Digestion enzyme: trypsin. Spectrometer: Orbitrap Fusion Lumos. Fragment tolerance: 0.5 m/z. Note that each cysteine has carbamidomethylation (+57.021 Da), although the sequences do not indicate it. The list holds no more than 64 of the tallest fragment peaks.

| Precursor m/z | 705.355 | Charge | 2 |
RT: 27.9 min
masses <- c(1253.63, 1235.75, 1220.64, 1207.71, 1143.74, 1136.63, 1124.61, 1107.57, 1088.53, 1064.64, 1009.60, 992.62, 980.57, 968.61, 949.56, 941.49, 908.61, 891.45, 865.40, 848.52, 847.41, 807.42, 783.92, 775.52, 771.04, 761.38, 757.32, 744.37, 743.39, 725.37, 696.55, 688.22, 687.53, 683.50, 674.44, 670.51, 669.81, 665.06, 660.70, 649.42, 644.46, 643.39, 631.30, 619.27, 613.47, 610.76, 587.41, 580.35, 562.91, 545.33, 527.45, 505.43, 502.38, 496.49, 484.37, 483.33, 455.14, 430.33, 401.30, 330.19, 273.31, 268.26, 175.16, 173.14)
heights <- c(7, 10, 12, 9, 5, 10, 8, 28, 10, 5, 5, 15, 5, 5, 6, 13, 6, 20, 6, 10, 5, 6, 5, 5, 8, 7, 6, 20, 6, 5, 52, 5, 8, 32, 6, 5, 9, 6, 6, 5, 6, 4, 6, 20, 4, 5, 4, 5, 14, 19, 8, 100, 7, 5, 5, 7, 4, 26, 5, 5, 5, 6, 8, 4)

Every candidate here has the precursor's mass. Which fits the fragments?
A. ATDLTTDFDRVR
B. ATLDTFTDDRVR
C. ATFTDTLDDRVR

B

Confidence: high, 99%
Annotated peaks:
| m/z | ion |
|---|---|
| 173.14 | b2 |
| 175.16 | y1 |
| 268.26 | b3-H2O |
| 401.30 | b4 |
| 430.33 | y3 |
| 502.38 | b5 |
| 505.43 | y8++ |
| 527.45 | y4-H2O |
| 545.33 | y4 |
| 562.91 | y9++ |
| 619.27 | y10++ |
| 631.30 | b6-H2O |
| 643.39 | y5-NH3 |
| 649.42 | b6 |
| 669.81 | y11++ |
| 696.55 | precursor-H2O++ |
| 743.39 | y6-H2O |
| 744.37 | y6-NH3 |
| 761.38 | y6 |
| 847.41 | b8-H2O |
| 865.40 | b8 |
| 891.45 | y7-NH3 |
| 908.61 | y7 |
| 980.57 | b9 |
| 992.62 | y8-NH3 |
| 1009.60 | y8 |
| 1107.57 | y9-NH3 |
| 1124.61 | y9 |
| 1136.63 | b10 |
| 1207.71 | a11 |
| 1220.64 | y10-NH3 |
| 1235.75 | b11 |